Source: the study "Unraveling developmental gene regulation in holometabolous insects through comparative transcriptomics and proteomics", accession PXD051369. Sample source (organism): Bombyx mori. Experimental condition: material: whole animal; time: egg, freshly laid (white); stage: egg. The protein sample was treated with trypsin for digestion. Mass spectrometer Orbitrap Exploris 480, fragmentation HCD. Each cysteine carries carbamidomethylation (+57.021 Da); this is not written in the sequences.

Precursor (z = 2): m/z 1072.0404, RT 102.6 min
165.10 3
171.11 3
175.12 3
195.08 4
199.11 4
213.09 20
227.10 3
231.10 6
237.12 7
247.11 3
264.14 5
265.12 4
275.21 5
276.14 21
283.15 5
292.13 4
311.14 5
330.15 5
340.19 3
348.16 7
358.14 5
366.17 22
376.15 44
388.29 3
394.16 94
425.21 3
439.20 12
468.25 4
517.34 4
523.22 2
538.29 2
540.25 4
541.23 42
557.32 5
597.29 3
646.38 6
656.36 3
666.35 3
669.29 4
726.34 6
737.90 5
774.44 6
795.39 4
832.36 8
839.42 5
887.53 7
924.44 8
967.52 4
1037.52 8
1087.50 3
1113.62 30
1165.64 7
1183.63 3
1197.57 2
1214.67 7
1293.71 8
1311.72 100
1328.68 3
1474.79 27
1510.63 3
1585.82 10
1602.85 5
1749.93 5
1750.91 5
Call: [Acetyl]-STYFQYPTPELQEELKK
Confidence in the match: 0.99
Modifications: acetylation on the N-terminus | Elemental formula: C99H147N21O32 | Calculated monoisotopic mass: 2142.0521 Da | Mass error: +6.6 ppm
Labelled peaks:
171.11,int PT-28
199.11,int PT
213.09,b2-18
227.10,int PE
231.10,b2
237.12,int TY-28
247.11,int TY-18
264.14,int QY-28
265.12,int TY
275.21,y2
276.14,int FQ
283.15,int YF-28
292.13,int QY
311.14,int YF
340.19,int PEL
366.17,a3
376.15,b3-18
388.29,y3
394.16,b3
425.21,int PTPE
439.20,int YFQ
468.25,int PELQ
517.34,y4
523.22,b4-18
538.29,int PTPEL
540.25,int TYFQ
541.23,b4
557.32,y9^2+
597.29,int PELQE
646.38,y5
656.36,y11^2+
666.35,int PTPELQ
669.29,b5
726.34,int PELQEE
737.90,y12^2+
774.44,y6
832.36,b6
887.53,y7
1113.62,y9
1214.67,y10
1293.71,y11-18
1311.72,y11
1474.79,y12
1585.82,y13-17
1602.85,y13
1749.93,y14